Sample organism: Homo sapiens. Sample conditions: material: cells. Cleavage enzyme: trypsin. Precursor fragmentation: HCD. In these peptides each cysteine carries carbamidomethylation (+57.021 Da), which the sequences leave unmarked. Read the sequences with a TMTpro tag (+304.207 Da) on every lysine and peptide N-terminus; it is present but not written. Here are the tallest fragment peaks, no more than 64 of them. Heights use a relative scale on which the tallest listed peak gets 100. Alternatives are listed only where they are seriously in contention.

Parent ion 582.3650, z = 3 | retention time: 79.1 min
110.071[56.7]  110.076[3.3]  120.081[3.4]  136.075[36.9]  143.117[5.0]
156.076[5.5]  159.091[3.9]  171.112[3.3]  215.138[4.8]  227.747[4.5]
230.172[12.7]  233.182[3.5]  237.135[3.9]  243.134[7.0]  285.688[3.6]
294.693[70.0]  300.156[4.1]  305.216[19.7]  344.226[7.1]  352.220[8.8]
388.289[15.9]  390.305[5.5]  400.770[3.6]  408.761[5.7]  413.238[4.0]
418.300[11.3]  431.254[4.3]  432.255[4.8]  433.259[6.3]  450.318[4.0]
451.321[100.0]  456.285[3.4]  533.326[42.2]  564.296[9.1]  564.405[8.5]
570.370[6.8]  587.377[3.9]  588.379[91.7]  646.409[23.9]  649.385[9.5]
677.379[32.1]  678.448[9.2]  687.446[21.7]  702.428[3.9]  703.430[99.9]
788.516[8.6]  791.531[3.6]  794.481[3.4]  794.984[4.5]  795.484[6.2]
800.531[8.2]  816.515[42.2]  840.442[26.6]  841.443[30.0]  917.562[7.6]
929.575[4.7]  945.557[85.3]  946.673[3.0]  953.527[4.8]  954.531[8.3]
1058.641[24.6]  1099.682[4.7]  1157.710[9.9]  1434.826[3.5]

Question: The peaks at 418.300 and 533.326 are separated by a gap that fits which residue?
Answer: The spacing comes out at 115.026. That corresponds to aspartate (D), residue mass 115.027.

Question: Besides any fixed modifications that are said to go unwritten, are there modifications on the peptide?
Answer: No modifications to list.

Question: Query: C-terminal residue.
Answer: Lysine [K].

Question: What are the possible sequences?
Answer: LDIGLELVHK
Confidence: high, 99%
Next best: n/a

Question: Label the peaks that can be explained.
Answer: 110.071 immonium H | 143.117 int IG-CO | 171.112 int IG | 215.138 int LE-CO | 237.135 int VH | 243.134 int LE | 294.693 y2++ | 300.156 int GLE | 305.216 tag ion | 344.226 y3++ | 390.305 a1+ | 400.770 y4++ | 413.238 int IGLE | 418.300 b1+ | 451.321 y1+ | 456.285 y5-H2O++ | 533.326 b2+ | 570.370 y2-H2O+ | 588.379 y2+ | 646.409 b3+ | 687.446 y3+ | 703.430 b4+ | 788.516 a5+ | 800.531 y4+ | 816.515 b5+ | 917.562 a6+ | 929.575 y5+ | 945.557 b6+ | 1058.641 b7+ | 1099.682 y7+ | 1157.710 b8+

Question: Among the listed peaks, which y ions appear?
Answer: y1, y2, y3, y4, y5 and y7.